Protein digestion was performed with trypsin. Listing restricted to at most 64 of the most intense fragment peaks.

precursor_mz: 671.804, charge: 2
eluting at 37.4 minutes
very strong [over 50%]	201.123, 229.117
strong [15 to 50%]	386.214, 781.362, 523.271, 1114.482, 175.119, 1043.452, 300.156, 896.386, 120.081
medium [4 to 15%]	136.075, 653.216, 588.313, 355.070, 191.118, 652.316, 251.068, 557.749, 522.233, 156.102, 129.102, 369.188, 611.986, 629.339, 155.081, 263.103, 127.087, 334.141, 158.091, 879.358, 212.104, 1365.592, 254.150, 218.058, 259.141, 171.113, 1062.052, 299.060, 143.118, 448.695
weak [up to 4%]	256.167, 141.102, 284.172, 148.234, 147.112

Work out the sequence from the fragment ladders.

The precursor at m/z 671.804, charge 2+, has a neutral mass of 1341.593 Da.

y ladder from the C-terminus, baseline water + proton = 19.018:
y1 175.119: +156.101 = R
y3 386.214: +211.095 = a mass that would fit N + P
y4 523.271: +137.057 = H
y5 652.316: +129.045 = E
y6 781.362: +129.046 = E
y7 896.386: +115.024 = D
y8 1043.452: +147.066 = F
y9 1114.482: +71.030 = A
MH+ - last y ion: 228.12 = a mass that would fit D + L/I, or E + V

b series | from N-terminus | start H+ (1.007):
b2 229.117: +228.110 = a mass that would fit D + L/I, or E + V, or M + P
b3 300.156: +71.039 = A

What the steps support is {228.110}AFDEEH{211.095}R; they leave the rest open.

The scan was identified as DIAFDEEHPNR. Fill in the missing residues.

- DI: calculated 228.111, observed 228.110
- PN: calculated 211.096, observed 211.095
Total: 1341.595 Da calculated, 1341.593 Da from the precursor.

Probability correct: 99%
Matched peaks: 120.081: F immonium, 158.091: y1-NH3, 175.119: y1, 201.123: a2, 212.104: internal PN, 229.117: b2, 263.103: internal FD, 300.156: b3, 334.141: internal AFD, 369.188: y3-NH3, 386.214: y3, 448.695: y7++, 522.233: y8++, 523.271: y4, 557.749: y9++, 652.316: y5, 781.362: y6, 879.358: y7-NH3, 896.386: y7, 1043.452: y8, 1114.482: y9